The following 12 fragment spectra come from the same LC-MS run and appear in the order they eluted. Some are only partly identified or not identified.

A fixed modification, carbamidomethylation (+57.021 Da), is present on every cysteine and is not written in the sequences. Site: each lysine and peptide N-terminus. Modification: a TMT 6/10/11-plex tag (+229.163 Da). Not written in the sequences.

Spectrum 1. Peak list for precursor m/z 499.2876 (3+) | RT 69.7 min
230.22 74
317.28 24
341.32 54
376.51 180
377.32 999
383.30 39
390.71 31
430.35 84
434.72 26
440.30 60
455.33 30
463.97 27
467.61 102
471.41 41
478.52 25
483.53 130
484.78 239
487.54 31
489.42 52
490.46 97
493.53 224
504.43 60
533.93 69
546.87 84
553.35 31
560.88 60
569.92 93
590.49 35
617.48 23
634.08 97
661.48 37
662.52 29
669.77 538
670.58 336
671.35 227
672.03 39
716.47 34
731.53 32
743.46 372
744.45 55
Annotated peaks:
- y1 +K, 376.51
- y2 +I, 489.42
- y3 +Q, 617.48
- y4 +N, 731.53
- y7++ +PTD[Cation:Na], 533.93
- y8++ +I, 590.49
- b1 +S, 317.28
- b2 +I, 430.35
- b5++ +PTD[Cation:Na], 383.30
- b6++ +N, 440.30
- b7++ +Q, 504.43
- b8++ +I, 560.88
- y2-H2O, 471.41
- p-H2O+++, 493.53
Matches: {"SIPTDNQIK and a sodium ion in place of a proton (+21.982 Da), position not fixed by the fragments": 0.90}

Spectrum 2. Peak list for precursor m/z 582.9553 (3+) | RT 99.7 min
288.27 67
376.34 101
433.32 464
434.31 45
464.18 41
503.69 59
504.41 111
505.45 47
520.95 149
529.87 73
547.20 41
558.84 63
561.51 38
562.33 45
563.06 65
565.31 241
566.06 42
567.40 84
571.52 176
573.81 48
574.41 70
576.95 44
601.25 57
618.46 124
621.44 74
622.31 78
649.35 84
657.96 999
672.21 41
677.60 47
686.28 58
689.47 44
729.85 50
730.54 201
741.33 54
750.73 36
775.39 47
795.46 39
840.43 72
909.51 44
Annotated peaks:
- y1 +K, 376.34
- y5, 840.43
- y9++, 622.31
- b2 +NC, 504.41
- b3 +G, 561.51
- b7-H2O++ or y7-H2O++, 520.95
- b2 M+1, 505.45
Matches: {"NCGQMSEIEAK plus a sodium ion in place of a proton (+21.982 Da), site not determined": 0.90}

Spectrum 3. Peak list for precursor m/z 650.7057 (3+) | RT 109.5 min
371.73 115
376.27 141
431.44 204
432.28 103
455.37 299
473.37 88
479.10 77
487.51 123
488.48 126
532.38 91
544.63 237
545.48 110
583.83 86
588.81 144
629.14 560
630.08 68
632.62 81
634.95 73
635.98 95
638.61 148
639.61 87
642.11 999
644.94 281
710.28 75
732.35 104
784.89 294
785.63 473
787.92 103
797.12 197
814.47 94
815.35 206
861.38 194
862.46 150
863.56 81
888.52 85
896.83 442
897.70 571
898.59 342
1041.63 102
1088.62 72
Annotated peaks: no assignments
Matches: not identified

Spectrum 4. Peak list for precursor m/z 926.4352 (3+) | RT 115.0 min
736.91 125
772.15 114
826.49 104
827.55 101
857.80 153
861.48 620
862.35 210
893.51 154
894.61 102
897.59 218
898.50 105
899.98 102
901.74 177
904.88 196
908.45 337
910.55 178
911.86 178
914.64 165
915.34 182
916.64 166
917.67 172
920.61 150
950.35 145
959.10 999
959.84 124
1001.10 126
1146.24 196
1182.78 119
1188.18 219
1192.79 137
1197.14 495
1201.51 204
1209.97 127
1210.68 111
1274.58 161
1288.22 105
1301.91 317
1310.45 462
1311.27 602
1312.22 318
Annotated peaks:
- y8, 861.48
- y22++, 1146.24
- y23++ +Q, 1209.97
- b16++, 959.10
- b21++, 1197.14
- b23++ +PL, 1301.91
- b21-H2O++, 1188.18
- p-H2O+++, 920.61
- y8 M+1, 862.35
Matches: {"EQFGNNPFSSLAGNSDSSSSQPLR with a sodium ion in place of a proton (+21.982 Da); the site is not settled": 0.40}

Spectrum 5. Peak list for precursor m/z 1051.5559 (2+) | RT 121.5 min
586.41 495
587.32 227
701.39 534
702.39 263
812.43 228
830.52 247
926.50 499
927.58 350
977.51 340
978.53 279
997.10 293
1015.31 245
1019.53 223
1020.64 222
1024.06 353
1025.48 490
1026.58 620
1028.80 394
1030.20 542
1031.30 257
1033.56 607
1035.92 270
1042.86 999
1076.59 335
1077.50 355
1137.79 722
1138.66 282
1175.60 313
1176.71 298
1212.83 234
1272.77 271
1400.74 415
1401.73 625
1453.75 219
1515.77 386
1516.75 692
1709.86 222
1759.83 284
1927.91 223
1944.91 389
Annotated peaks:
- y5, 926.50
- y6 +V, 1025.48
- y9 +EFV, 1400.74
- y10 +D, 1515.77
- b3 +IQD, 586.41
- b4 +D, 701.39
- b5 +E, 830.52
- b6 +F, 977.51
- b7 +V, 1076.59
- b8 +V, 1175.60
- b9-NH3, 1272.77
- y4 or b5-H2O, 812.43
- p-NH3++, 1042.86
- b3 M+1, 587.32
- b4 M+1, 702.39
- y5 M+1, 927.58
Matches: {"IQDDEFVVNYCLK at M+1": 0.75, "IQDDEFVVN[Deamidated]YCLK": 0.25}
A deamidated peptide is hard to tell from a heavier isotope of the unmodified one.

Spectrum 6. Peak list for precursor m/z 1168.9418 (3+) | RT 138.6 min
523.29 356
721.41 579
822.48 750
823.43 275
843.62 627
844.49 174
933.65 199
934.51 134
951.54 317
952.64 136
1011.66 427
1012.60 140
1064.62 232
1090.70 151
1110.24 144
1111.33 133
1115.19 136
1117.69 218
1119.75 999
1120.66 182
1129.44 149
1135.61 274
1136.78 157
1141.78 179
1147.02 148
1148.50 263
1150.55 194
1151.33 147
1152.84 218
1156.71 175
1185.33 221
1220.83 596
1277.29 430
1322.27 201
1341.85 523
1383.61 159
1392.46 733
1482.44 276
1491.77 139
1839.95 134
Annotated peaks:
- y5, 523.29
- y7 +PT, 721.41
- y8 +T, 822.48
- y9 +E, 951.54
- y10 +L, 1064.62
- y11 +A, 1135.61
- y17, 1839.95
- b6, 843.62
- b8 +PA, 1011.66
- b19++, 1119.75
- b20++ +M, 1185.33
- b21++ +A, 1220.83
- b22++ +L, 1277.29
- b23++ +E, 1341.85
- b24++ +T, 1392.46
- y11-H2O, 1117.69
- y25-H2O++, 1322.27
- b9-H2O, 1090.70
- y8 M+1, 823.43
- b6 M+1, 844.49
- y9 M+1, 952.64
- b8 M+1, 1012.60
- y11 M+1, 1136.78
Matches: {"QLASTLPAPLENAELCTQAMALETPTPGPPR at M+1": 0.90}
Modifications: only the fixed ones | Bonds covered: 10 of 30 | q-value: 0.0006

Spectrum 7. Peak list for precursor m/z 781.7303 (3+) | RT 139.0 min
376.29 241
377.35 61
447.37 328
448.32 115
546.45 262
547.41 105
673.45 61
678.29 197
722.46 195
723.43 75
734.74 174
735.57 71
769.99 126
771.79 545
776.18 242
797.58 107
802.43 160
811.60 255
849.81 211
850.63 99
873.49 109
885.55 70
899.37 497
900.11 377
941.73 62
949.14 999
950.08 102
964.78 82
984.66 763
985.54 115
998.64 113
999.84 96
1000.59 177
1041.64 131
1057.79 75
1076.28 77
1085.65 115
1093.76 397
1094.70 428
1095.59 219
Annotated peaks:
- y6, 722.46
- y13++, 771.79
- y17++, 964.78
- b5, 673.45
- b6 +E, 802.43
- b13++, 811.60
- b15++ +PY, 941.73
- b18-H2O++, 1076.28
- y7 or b7, 873.49
- b17++ or b8-H2O, 1041.64
- y6 M+1, 723.43
Matches: {"DASVAEAWLLGQEPYLSSR and a sodium ion in place of a proton (+21.982 Da), position not fixed by the fragments": 0.40}

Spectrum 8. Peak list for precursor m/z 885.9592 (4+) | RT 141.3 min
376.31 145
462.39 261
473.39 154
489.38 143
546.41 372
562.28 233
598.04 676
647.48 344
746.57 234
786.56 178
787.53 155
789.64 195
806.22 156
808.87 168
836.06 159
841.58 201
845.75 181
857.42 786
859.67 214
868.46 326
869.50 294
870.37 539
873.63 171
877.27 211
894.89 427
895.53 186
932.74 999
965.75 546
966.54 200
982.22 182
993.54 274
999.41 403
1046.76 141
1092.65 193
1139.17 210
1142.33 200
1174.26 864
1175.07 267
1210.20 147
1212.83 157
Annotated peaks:
- y1 +K, 376.31
- y2 +I, 489.38
- y3 +G, 546.41
- y4 +T, 647.48
- y5 +V, 746.57
- y6 +L, 859.67
- y13++, 857.42
- y18++, 1174.26
- b5, 786.56
- b6++ +H, 462.39
- b9++ +AEA, 598.04
- a6, 895.53
- b8++ or y8++, 562.28
Matches: {"QFAPIHAEAPEFMEM[Oxidation]SVEQEILVTGIK + a sodium ion in place of a proton (+21.982 Da) (site open)": 0.25, "QFAPIHAEAPEFM[Oxidation]EMSVEQEILVTGIK plus a sodium ion in place of a proton (+21.982 Da), site not determined": 0.15}
The peaks do not settle the modification site.

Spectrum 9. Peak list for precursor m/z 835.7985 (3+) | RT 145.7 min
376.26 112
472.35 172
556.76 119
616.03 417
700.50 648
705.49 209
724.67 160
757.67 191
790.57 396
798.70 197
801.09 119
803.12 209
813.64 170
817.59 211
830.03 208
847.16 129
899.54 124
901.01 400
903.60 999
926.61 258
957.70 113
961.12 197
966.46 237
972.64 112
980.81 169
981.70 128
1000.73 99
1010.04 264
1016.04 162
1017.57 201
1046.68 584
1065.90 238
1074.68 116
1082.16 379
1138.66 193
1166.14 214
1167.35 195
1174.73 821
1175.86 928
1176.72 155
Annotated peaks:
- y1 +K, 376.26
- y4 +LSE, 705.49
- y12++, 790.57
- y13++ +L, 847.16
- y14++ +I, 903.60
- y15++ +D, 961.12
- y16++ +L, 1017.57
- y17++ +E, 1082.16
- b2 +LE, 472.35
- b4 +LD, 700.50
- b5 +I, 813.64
- b6 +L, 926.61
- b14++, 901.01
- b15++ +L, 957.70
- b17++ +SE, 1065.90
- p-H2O+++, 830.03
Matches: {"LELDILPLQEANAELSEK and a sodium ion in place of a proton (+21.982 Da), position not fixed by the fragments": 0.90}

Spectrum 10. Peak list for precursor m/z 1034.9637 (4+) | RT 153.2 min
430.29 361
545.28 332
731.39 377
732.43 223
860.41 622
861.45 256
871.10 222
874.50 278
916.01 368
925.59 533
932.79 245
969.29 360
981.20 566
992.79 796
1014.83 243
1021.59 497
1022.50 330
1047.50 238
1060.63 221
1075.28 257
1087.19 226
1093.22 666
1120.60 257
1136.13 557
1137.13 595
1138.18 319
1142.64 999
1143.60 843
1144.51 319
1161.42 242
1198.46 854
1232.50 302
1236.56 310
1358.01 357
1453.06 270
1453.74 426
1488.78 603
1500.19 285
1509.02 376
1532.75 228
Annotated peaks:
- y4, 430.29
- y5 +D, 545.28
- y6 +W, 731.39
- y7 +E, 860.41
- y10 +SDV, 1161.42
- y11 +A, 1232.50
- y16++, 932.79
- y26++, 1509.02
- b7, 874.50
- b8 +F, 1021.59
- b9 +V, 1120.60
- b19++, 1137.13
- b24++, 1453.06
- y6 M+1, 732.43
- y7 M+1, 861.45
- b8 M+1, 1022.50
Matches: {"SMNGALAFVDTSDCTVM[Oxidation]NIAEHYMASDVEWDPTGR at M+1": 0.85}
Modifications: oxidation on M17 | Bonds covered: 10 of 34

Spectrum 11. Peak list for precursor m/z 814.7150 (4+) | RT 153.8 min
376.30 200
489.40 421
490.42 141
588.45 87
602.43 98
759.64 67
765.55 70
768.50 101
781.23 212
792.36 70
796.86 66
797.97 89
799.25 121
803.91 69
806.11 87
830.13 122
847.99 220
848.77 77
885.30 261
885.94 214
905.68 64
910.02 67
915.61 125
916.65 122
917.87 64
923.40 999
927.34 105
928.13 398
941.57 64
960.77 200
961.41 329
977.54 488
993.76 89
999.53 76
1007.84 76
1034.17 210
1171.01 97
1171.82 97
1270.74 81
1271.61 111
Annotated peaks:
- y1 +K, 376.30
- y2 +L, 489.40
- y3 +I, 602.43
- y16++, 1171.01
- y17+++ +F, 830.13
- y20+++ +PVV, 928.13
- b5, 768.50
- b6 +F, 915.61
- b15++, 977.54
- b9 or b18++, 1270.74
- y2 M+1, 490.42
Matches: {"NEPVVFPEEPEISEELKDLILK at M+1": 0.90}
Modifications: only the fixed ones | Bonds covered: 7 of 21 | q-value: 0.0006

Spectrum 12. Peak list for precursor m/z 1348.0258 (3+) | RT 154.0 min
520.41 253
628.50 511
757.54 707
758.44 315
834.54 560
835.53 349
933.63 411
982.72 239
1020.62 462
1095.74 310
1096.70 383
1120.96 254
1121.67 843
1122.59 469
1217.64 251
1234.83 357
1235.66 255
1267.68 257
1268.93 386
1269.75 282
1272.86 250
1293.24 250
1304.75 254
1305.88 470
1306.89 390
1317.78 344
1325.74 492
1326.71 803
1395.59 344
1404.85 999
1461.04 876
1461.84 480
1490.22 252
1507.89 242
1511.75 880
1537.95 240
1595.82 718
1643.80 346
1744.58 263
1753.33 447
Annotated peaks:
- y3 +GSK, 520.41
- y6 +NSL, 834.54
- y7 +V, 933.63
- y8 +S, 1020.62
- y9 +T, 1121.67
- y10 +I, 1234.83
- y11 +A, 1305.88
- y29++, 1643.80
- b3 +WLV, 628.50
- b4 +E, 757.54
- b6 +PQ, 982.72
- b7 +I, 1095.74
- b9 +DD, 1325.74
- b11 +PN[Deamidated], 1537.95
- b20++, 1268.93
- b21++ +A, 1304.75
- b24++ +EAI, 1461.04
- b25++ +T, 1511.75
- b27-H2O++, 1595.82
- b23++ or b10-H2O, 1404.85
- b4 M+1, 758.44
- y6 M+1, 835.53
- y9 M+1, 1122.59
- y10 M+1, 1235.66
- y11 M+1, 1306.89
Matches: {"WLVEPQIDDPN[Deamidated]SNLEEAINEAEAITSVNSLGSK": 0.25, "WLVEPQIDDPNSN[Deamidated]LEEAINEAEAITSVNSLGSK": 0.25, "WLVEPQIDDPNSNLEEAIN[Deamidated]EAEAITSVNSLGSK": 0.25}
The peaks do not settle the modification site.

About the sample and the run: Sample source (organism): Homo sapiens. The digest was prepared with trypsin. Tandem mass spectra were obtained on Orbitrap Fusion Lumos by means of CID fragmentation. Expect fragment mass errors of up to 0.5 m/z.